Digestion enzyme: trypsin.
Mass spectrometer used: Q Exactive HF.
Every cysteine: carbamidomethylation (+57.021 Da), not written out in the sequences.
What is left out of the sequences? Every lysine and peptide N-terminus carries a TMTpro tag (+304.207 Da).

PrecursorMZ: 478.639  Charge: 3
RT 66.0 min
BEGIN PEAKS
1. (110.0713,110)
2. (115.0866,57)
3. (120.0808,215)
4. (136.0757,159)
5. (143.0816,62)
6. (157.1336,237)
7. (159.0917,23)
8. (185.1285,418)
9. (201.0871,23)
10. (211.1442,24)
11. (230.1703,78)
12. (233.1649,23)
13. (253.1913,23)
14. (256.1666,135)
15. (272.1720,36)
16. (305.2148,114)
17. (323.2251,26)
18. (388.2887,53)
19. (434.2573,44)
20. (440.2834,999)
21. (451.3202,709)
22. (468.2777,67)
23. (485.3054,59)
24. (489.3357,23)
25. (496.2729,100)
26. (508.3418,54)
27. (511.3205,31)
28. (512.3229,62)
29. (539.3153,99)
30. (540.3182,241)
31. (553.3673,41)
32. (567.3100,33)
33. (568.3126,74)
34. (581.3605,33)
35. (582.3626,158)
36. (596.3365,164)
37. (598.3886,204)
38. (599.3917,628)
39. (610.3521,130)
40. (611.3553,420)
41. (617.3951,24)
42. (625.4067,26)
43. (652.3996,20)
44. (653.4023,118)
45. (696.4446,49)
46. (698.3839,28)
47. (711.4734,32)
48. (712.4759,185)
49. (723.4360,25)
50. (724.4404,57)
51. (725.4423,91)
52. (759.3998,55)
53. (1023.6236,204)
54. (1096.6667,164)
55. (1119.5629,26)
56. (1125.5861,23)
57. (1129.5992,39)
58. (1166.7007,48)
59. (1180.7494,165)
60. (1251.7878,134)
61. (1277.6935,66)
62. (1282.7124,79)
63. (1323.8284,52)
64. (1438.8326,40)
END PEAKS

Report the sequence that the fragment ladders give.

The precursor appears at m/z 478.639 with charge 3+; its neutral mass is 1432.895 Da.

The y-ion series, read from the C-terminus, with a start of 19.018 (water plus a proton):
y1 451.3202: +432.3024 = K(+304.21)
y2 598.3886: +147.0684 = F
y3 711.4734: +113.0848 = L/I
From: last y ion; to: whole peptide (MH+); difference: 722.43 = residues left unassigned

Beginning at a proton (1.007), read the b ions from the N-terminus:
b1 468.2777: +467.2704 = Y with the terminal +304.21
b2 539.3153: +71.0376 = A
b3 652.3996: +113.0843 = L/I
b4 723.4360: +71.0364 = A
What remains between the final b ion and the whole peptide (MH+, less water)? 692.46 = residues left unassigned

So the match is YALAIFK, and its mass works out to 1432.894 Da. The masses do not tell L from I, so that choice is not read from the ladders.

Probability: 95%
Assigned peaks: y1 +K at 451.3202, y2 +F at 598.3886, y3 +I at 711.4734, b1 +Y at 468.2777, b2 +A at 539.3153, b3 +L at 652.3996, b4 +A at 723.4360, y2-NH3 at 581.3605, a1 at 440.2834, a2 at 511.3205, internal ALA at 256.1666, imm F at 120.0808, imm Y at 136.0757, cleaved tag at 305.2148